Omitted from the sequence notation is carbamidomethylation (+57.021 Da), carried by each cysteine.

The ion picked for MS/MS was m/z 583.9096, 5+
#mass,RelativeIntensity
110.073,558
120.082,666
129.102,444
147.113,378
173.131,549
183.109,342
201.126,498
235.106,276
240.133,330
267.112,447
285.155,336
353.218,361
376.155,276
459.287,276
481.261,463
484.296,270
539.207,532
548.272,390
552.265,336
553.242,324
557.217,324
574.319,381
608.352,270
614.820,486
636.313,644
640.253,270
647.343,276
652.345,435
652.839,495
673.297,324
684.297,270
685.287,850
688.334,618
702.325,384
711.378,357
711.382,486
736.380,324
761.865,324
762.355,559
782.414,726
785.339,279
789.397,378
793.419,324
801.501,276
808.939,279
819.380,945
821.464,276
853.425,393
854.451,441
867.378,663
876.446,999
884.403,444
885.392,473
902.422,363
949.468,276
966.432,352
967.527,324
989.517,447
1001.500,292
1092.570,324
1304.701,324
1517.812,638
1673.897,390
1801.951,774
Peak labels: 110.073 imm(H) | 129.102 y1-H2O | 147.113 y1 | 201.126 y2-NH3 | 285.155 y8 3+ | 459.287 y4 | 557.217 b5-NH3 | 574.319 y5 | 652.345 y12 2+ | 684.297 b6-H2O | 685.287 b6-NH3 | 711.378 y6 | 782.414 y7 | 808.939 y15 2+ | 884.403 b8-H2O | 885.392 b8-NH3 | 902.422 b8 | 1001.500 b9 | 1517.812 y14 | 1673.897 y16 | 1801.951 y18
Best hit: QSDKDQVTVIGAGVTLHEALAAHDQLAK
Match confidence: high, 90%
Other candidates: none found
Calculated monoisotopic mass: 2914.5148 Da; Cleavages seen: 13 of 27; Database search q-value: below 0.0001

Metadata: Taxon: Cyprinus carpio. The study examines how common carp skin mucus proteins change after exposure to the ciliate parasite Ichthyophthirius multifiliis. Fish were exposed by cohabitation with naturally infected gourami, and their skin mucus was sampled at 1 and 9 days post-exposure, alongside non-exposed controls (3 fish per group). The sample: material: skin mucus; treatment: non-exposed control; group: non-exposed control. Digestion protease: trypsin. Data were collected on TripleTOF 5600.